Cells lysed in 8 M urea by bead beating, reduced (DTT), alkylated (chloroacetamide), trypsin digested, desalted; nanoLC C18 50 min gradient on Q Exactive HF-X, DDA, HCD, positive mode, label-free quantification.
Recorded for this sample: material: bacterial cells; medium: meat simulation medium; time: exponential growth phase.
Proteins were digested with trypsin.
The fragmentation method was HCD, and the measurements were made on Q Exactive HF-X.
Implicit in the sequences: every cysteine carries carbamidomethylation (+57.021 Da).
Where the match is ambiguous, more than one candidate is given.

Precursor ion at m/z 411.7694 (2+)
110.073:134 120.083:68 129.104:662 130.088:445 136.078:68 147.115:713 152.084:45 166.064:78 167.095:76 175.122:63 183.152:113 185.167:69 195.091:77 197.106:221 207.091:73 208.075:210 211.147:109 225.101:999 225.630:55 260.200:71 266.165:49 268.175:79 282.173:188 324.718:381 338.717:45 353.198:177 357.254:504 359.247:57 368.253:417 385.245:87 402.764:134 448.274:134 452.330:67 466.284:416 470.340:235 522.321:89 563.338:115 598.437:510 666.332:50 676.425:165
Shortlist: {"SHKLPIK": "99%"}
Elemental formula: C38H67N11O9
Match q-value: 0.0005
Source protein: Large ribosomal subunit protein uL16 (rplP, A0A1D2KCY3)
Protein positions: 122-128
Observed mass: 821.524 Da
Cleavage: one end was not made by the enzyme
Peak assignments: {"Imm-H": 110.073, "y1-H2O": 129.104, "y1-NH3": 130.088, "y1": 147.115, "internal-LP-CO": 183.152, "a2": 197.106, "b2-H2O": 207.091, "internal-LP": 211.147, "b2": 225.101, "y2": 260.200, "internal-HK": 266.165, "b5++": 282.173, "b6++": 338.717, "b3": 353.198, "y3": 357.254, "y6++": 368.253, "p-H2O++": 402.764, "b4-H2O": 448.274, "y4-H2O": 452.330, "b4": 466.284, "y4": 470.340, "b5": 563.338, "y5": 598.437, "b6": 676.425}